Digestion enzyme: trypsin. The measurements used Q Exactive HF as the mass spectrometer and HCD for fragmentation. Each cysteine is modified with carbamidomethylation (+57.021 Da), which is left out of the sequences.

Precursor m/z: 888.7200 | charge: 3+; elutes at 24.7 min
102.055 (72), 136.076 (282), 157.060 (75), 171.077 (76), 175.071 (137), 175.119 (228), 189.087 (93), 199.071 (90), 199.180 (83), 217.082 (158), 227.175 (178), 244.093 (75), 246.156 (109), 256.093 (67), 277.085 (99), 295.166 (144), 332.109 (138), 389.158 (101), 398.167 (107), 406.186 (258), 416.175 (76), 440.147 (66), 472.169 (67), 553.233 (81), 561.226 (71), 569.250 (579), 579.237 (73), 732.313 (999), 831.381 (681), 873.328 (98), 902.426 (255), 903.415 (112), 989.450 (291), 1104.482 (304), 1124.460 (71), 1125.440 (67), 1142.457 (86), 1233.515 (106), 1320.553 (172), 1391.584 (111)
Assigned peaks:
* 102.055 = Imm-E
* 136.076 = Imm-Y
* 157.060 = b_2-H2O
* 171.077 = ST-H2O internal
* 175.071 = b_2
* 175.119 = y_1
* 189.087 = ST internal
* 199.071 = SE-H2O internal
* 217.082 = SE internal
* 244.093 = b_3-H2O
* 246.156 = y_2
* 332.109 = SED internal
* 389.158 = y_3-NH3
* 406.186 = y_3
* 416.175 = b_5-H2O
* 569.250 = y_4
* 579.237 = b_6-H2O
* 732.313 = y_5
* 831.381 = y_6
* 902.426 = y_7
* 989.450 = y_8
* 1104.482 = y_9
* 1233.515 = y_10
* 1320.553 = y_11
Best match: SSSTAYMDLSSLTSEDSAVYYCAR
Match confidence: very strong
Precursor mass error: +0.5 ppm
Share of listed intensity explained: 78%
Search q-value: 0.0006
Measured neutral mass: 2663.138 Da
Order not shown by the fragments: S3-T13